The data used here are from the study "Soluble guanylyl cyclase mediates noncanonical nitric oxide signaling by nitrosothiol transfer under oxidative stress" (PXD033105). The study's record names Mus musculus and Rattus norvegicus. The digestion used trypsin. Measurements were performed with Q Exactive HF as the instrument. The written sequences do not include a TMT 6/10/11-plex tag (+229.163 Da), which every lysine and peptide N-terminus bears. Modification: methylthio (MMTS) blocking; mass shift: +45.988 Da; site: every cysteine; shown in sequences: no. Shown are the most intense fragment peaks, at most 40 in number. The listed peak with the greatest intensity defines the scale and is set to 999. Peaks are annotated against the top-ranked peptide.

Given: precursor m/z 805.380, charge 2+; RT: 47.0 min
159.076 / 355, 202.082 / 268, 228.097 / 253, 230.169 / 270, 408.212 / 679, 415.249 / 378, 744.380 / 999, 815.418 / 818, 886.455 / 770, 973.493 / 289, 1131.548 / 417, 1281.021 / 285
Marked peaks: b2+ +GQ (415.249), b5+ +TNN (744.380), b6+ +A (815.418), b7+ +A (886.455), b8+ +S (973.493), b10+ +AS (1131.548), int. AS (159.076), int. SN (202.082), intact tag (230.169)
Peptide matches:
#1 GQTNNAASASASNST (prob. 0.90)
Modifications: only the fixed ones
Chemical formula: C59[13C]4H105N20[15N]O28
Share of listed intensity explained: 79%